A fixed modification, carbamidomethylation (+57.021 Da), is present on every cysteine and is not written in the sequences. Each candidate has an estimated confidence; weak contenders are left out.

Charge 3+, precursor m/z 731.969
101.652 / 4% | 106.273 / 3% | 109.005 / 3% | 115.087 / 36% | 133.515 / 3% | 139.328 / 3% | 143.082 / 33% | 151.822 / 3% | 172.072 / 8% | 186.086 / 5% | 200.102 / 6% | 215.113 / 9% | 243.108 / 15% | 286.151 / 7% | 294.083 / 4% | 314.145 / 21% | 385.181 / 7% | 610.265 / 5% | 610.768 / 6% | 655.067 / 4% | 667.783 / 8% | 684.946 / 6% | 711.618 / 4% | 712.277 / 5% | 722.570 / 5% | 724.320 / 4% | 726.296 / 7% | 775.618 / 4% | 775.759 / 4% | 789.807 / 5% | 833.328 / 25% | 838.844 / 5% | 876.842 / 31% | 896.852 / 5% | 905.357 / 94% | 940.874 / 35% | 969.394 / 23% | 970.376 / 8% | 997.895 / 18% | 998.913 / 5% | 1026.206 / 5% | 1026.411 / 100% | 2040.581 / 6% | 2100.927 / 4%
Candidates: {"AAGGGAGSSEDDAQSRRDEQDD": "90%"}
PTMs: none
Elemental formula: C81H128N30O42
Theoretical neutral mass: 2192.8802 Da
Protein match: Golgi phosphoprotein 3 (GOLPH3, Q9H4A6)
Residues: 28-49
Species: Homo sapiens
Peak labels:
101.652 / 4% <unknown> | 106.273 / 3% <unknown> | 109.005 / 3% <unknown> | 115.087 / 36% <a2> | 133.515 / 3% <unknown> | 139.328 / 3% <unknown> | 143.082 / 33% <b2> | 151.822 / 3% <unknown> | 172.072 / 8% <internal GGG> | 186.086 / 5% <internal AGG> | 200.102 / 6% <b3> | 215.113 / 9% <unknown> | 243.108 / 15% <internal AGGG> | 286.151 / 7% <a5> | 294.083 / 4% <unknown> | 314.145 / 21% <b5> | 385.181 / 7% <b6> | 610.265 / 5% <y10^2> | 610.768 / 6% <y10^2 iso1> | 655.067 / 4% <unknown> | 667.783 / 8% <y11^2> | 684.946 / 6% <unknown> | 711.618 / 4% <unknown> | 712.277 / 5% <unknown> | 722.570 / 5% <unknown> | 724.320 / 4% <unknown> | 726.296 / 7% <precursor-NH3^3> | 775.618 / 4% <unknown> | 775.759 / 4% <unknown> | 789.807 / 5% <y13^2> | 833.328 / 25% <y14^2> | 838.844 / 5% <unknown> | 876.842 / 31% <y15^2> | 896.852 / 5% <y16-NH3^2> | 905.357 / 94% <y16^2> | 940.874 / 35% <y17^2> | 969.394 / 23% <y18^2> | 970.376 / 8% <unknown> | 997.895 / 18% <y19^2> | 998.913 / 5% <unknown> | 1026.206 / 5% <unknown> | 1026.411 / 100% <y20^2> | 2040.581 / 6% <unknown> | 2100.927 / 4% <unknown>

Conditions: The sample was sourced from Homo sapiens. The sample: material: breast tumour tissue (FFPE) spiked with super-SILAC mix. Method used for fragmentation: HCD.